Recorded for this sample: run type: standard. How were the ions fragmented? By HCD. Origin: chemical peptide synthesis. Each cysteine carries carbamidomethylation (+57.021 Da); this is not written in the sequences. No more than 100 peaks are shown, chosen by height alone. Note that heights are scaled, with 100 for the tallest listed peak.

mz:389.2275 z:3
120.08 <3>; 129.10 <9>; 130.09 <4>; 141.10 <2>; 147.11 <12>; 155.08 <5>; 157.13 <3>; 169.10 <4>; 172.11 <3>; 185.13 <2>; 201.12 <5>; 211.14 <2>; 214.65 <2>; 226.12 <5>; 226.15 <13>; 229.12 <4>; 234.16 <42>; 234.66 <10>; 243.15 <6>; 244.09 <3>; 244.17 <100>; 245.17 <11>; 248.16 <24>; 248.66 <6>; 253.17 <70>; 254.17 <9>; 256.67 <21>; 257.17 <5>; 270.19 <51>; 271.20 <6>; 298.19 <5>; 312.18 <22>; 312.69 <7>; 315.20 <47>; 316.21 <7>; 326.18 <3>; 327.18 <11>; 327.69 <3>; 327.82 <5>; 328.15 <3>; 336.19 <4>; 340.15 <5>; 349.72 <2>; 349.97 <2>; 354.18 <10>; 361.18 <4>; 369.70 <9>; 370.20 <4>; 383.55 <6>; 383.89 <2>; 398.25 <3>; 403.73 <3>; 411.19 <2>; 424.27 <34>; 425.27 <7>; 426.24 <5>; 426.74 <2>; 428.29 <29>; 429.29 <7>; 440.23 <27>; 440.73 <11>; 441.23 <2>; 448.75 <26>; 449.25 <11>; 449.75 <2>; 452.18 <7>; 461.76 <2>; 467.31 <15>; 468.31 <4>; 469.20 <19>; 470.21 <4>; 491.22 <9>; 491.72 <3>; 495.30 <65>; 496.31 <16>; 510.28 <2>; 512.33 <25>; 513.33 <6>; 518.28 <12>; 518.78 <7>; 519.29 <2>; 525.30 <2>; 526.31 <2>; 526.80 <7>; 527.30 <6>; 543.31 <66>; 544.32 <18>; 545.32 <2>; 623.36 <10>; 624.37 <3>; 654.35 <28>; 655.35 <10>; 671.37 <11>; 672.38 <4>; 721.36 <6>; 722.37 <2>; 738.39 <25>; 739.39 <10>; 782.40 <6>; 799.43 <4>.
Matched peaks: 129.10 y1-18, 130.09 y1-17, 141.10 int(AP-28), 147.11 y1, 155.08 int(PG), 157.13 int(LA-28), 169.10 int(AP), 185.13 int(LA), 201.12 int(DL-28), 214.65 y4(2+), 226.12 int(PGA), 226.15 y2-18, 229.12 int(DL), 244.09 int(QD), 244.17 y2, 245.17 y2 isotope, 248.16 b5(2+), 248.66 b5(2+) isotope, 253.17 b2-17, 254.17 b2-17 isotope, 270.19 b2, 271.20 b2 isotope, 312.18 b6(2+), 312.69 b6(2+) isotope, 315.20 y3, 316.21 y3 isotope, 327.18 y6-18(2+), 327.69 y6-18(2+) isotope, 336.19 y6(2+), 354.18 int(PGAQ), 361.18 b7-17(2+), 369.70 b7(2+), 370.20 b7(2+) isotope, 383.55 p-17(3+), 383.89 p-17(3+) isotope, 424.27 b4, 425.27 b4 isotope, 426.24 b8(2+), 426.74 b8(2+) isotope, 428.29 y4, 429.29 y4 isotope, 440.23 y9-17(2+), 440.73 y9-17(2+) isotope, 441.23 y9-17(2+) 2nd isotope, 448.75 y9(2+), 449.25 y9(2+) isotope, 449.75 y9(2+) 2nd isotope, 461.76 b9(2+), 467.31 a5, 468.31 a5 isotope, 469.20 int(PGAQD), 470.21 int(PGAQD) isotope, 495.30 b5, 496.31 b5 isotope, 518.28 y10-17(2+), 518.78 y10-17(2+) isotope, 519.29 y10-17(2+) 2nd isotope, 525.30 y5-18, 526.80 y10(2+), 527.30 y10(2+) isotope, 543.31 y5, 544.32 y5 isotope, 545.32 y5 2nd isotope, 623.36 b6, 624.37 b6 isotope, 654.35 y6-17, 655.35 y6-17 isotope, 671.37 y6, 672.38 y6 isotope, 721.36 b7-17, 722.37 b7-17 isotope, 738.39 b7, 739.39 b7 isotope, 782.40 y8-17, 799.43 y8
Ranking:
  LRPGAQDLAPK (secure, 99%)
Modified residues: none
Formula: C51H88N16O15
Calculated monoisotopic mass: 1164.6615 Da
Observed mass: 1164.661 Da